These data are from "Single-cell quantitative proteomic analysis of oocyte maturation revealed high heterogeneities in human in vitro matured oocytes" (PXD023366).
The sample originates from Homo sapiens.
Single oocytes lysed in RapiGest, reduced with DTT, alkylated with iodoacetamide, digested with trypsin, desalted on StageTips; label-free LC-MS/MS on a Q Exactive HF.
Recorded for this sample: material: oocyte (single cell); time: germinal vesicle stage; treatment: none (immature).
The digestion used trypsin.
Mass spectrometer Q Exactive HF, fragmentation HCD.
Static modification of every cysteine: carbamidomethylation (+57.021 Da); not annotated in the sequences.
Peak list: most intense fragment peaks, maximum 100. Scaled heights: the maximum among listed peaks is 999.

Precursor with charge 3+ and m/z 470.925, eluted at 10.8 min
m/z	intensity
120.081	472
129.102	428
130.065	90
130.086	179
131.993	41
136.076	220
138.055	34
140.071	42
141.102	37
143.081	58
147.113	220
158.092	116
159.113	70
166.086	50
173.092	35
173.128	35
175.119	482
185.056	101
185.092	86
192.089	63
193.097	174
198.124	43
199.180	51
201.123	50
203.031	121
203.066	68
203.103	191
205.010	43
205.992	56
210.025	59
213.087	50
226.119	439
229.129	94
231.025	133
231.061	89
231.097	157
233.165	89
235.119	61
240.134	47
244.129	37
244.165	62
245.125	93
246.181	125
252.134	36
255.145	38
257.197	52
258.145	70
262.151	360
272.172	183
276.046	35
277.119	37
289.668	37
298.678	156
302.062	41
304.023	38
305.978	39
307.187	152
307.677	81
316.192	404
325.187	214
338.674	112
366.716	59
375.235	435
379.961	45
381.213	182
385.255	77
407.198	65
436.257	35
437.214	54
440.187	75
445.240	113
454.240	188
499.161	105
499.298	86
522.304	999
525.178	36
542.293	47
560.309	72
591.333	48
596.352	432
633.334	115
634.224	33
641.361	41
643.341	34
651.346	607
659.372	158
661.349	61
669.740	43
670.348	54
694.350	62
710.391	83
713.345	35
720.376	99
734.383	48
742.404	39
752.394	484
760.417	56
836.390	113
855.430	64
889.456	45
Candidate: KKESSVTEFISR, 0.99
Modified residues: none
Elemental formula: C61H103N17O21
Bond coverage: 8 of 11
Source protein: NACHT, LRR and PYD domains-containing protein 5 (NLRP5, P59047)
Protein's organism: Homo sapiens
Precursor neutral mass: 1409.753 Da
Residues whose order the peaks leave open: E3-S5
What each peak is:
175.119: y1
262.151: y2
375.235: y3
522.304: y4
651.346: y5
752.394: y6
257.197: b2
129.102: b2 2+
560.309: b5
659.372: b6
760.417: b7
889.456: b8
158.092: y1-NH3
245.125: y2-NH3
633.334: y5-H2O
734.383: y6-H2O
542.293: b5-H2O
641.361: b6-H2O
742.404: b7-H2O
173.128: VT-CO internal
201.123: VT internal
203.103: TE-CO internal
213.087: TE-H2O internal
231.097: TE internal
240.134: KE-H2O internal
258.145: KE internal
277.119: EF internal
120.081: imm(F)
Likely co-fragmented peptide: DDNPNLPR [z=2] - b2 231.061, y2 272.172, y3 385.255, y4 499.298, y5 596.352, y6 710.391